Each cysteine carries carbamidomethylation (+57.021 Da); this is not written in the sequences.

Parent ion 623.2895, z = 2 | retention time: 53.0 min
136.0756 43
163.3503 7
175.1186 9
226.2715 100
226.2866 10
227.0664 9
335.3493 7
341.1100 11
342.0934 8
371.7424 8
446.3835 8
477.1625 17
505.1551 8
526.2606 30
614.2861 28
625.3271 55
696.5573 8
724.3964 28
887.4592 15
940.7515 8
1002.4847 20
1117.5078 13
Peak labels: 136.0756 is immonium Y, 175.1186 is y1, 227.0664 is b2-NH3, 341.1100 is b3-H2O, 342.0934 is b3-NH3, 505.1551 is b4-NH3, 526.2606 is y4, 614.2861 is p-H2O++, 625.3271 is y5, 724.3964 is y6, 887.4592 is y7, 1002.4847 is y8, 1117.5078 is y9
Candidate sequences: {"QDDYVVSTYR": "high, 99%"}
Modifications: none
Elemental formula: C54H80N14O20
Intensity explained: 62%
Protein's organism: Chlamydomonas reinhardtii
Measured neutral mass: 1244.564 Da
Order not fixed by the main ion series: S7-Y9

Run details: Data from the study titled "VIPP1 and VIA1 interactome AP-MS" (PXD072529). The study covers Synechocystis sp. PCC 6803 and Chlamydomonas reinhardtii. Sample conditions: extract: co-immunoprecipitation eluate, in-gel trypsin digest. For digestion, trypsin was used. Fragmentation was carried out by HCD.